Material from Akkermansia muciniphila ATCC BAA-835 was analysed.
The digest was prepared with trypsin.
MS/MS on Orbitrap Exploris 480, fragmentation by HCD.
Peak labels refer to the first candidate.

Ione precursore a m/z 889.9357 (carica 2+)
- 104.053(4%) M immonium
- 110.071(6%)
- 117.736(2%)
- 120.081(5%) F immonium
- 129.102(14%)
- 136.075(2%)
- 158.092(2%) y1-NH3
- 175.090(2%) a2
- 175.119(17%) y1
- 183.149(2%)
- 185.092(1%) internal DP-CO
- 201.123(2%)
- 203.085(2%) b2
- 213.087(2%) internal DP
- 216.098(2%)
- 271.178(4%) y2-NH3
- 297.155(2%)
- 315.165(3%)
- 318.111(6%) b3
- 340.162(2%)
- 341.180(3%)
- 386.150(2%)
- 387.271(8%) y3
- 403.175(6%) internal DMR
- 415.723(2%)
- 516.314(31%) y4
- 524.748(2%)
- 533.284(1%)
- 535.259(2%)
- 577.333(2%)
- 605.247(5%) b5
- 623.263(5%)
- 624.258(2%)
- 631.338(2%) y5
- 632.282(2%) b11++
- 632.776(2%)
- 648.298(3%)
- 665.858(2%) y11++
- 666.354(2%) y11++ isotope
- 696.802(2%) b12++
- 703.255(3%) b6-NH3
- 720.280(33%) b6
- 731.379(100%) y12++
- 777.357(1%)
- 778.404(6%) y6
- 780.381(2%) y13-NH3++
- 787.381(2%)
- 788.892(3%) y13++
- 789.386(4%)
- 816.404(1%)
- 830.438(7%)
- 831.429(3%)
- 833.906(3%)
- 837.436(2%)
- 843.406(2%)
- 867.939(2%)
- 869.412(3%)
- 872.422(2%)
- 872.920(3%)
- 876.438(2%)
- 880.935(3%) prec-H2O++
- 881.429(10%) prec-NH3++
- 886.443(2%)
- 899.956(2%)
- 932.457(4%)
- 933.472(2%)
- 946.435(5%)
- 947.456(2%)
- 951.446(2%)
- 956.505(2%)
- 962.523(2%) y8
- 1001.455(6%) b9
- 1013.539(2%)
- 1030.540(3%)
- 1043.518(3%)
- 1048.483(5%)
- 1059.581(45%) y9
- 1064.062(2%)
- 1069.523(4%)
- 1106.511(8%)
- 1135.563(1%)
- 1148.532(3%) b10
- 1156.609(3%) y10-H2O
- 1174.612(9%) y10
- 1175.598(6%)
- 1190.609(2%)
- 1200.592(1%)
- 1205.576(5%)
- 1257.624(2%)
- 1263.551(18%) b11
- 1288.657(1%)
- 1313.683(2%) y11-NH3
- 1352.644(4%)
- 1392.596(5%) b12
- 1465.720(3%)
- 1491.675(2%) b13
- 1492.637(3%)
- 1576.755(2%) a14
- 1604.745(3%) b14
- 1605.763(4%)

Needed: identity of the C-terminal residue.
Arginine, R.

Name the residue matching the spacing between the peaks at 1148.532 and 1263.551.
They sit 115.019 apart, and that matches aspartate (D) (residue mass 115.027).

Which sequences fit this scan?
1. MADMRDPAIFDEVLR [near certain]

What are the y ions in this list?
y1, y3, y4, y5, y6, y8, y9, y10, y11, y12 and y13.